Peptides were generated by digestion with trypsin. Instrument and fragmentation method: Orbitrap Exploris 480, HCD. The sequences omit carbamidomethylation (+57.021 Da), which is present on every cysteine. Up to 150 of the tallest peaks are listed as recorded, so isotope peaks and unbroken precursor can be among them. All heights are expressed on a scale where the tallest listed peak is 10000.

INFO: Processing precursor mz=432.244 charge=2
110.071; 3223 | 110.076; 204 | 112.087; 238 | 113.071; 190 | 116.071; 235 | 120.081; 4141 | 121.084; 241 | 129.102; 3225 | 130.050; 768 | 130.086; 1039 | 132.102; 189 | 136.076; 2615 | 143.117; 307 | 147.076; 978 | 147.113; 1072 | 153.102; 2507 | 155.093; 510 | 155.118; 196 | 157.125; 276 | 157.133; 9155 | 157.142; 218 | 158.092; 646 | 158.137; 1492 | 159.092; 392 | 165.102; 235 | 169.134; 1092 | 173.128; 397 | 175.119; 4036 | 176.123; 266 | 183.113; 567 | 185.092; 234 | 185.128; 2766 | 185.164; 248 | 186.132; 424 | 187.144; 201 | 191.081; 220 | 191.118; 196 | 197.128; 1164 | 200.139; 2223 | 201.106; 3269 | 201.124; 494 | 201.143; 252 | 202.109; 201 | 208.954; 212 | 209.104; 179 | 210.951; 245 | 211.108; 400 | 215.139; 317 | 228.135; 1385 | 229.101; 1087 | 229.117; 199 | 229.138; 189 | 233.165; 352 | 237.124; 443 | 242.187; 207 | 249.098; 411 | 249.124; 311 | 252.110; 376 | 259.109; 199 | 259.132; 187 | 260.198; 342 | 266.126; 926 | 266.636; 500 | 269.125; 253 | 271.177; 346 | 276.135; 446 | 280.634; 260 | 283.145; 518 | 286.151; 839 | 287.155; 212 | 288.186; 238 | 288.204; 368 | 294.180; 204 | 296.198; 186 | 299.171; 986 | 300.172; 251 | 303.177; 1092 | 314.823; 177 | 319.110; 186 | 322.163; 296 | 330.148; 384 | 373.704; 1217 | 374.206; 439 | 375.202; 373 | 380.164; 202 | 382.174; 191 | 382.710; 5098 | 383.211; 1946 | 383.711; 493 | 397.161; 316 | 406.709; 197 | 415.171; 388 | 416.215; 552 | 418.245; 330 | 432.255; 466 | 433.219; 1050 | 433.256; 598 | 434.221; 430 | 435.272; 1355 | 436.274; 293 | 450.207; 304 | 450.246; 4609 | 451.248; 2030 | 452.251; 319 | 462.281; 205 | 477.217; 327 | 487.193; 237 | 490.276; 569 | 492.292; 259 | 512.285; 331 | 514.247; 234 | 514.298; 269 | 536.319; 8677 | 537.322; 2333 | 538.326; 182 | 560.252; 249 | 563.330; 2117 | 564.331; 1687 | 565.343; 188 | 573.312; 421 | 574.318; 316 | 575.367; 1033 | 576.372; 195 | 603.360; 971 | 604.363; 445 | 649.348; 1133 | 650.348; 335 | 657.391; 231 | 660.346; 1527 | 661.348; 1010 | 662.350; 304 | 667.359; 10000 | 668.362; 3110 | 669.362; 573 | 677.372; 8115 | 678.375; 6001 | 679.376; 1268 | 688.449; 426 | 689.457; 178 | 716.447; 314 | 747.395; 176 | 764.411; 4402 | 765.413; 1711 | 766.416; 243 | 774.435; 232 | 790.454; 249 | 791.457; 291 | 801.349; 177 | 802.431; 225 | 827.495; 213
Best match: VPMTFIR
Probability correct: 99%
Mods: none
Chemical formula: C40H66N10O9S
Calculated mass: 862.4735 Da
Explained intensity: 37%
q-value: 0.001
Precursor neutral mass: 862.473 Da
Order not fixed by the main ion series: none
Fragment matches: 667.36 [y5], 536.32 [y4], 382.71 [y6++], 764.41 [y6], 120.08 [F immonium], 175.12 [y1], 668.36 [y5 M+1], 537.32 [y4 M+1], 383.21 [y6++ M+1], 765.41 [y6 M+1], 435.27 [y3], 373.70 [y6-H2O++], 197.13 [b2], 649.35 [y5-H2O], 169.13 [a2], 158.09 [y1-NH3], 669.36 [y5 M+2], 383.71 [y6++ M+2], 374.21 [y6-H2O++ M+1], 330.15 [int. PMT], 288.20 [y2], 271.18 [y2-NH3], 650.35 [y5-H2O M+1], 418.25 [y3-NH3], 477.22 [int. PMTF], 436.27 [y3 M+1], 176.12 [y1 M+1], 766.42 [y6 M+2], 121.08 [F immonium M+1], 112.09 [R-NH3 immonium], 380.16 [int. MTF], 538.33 [y4 M+2]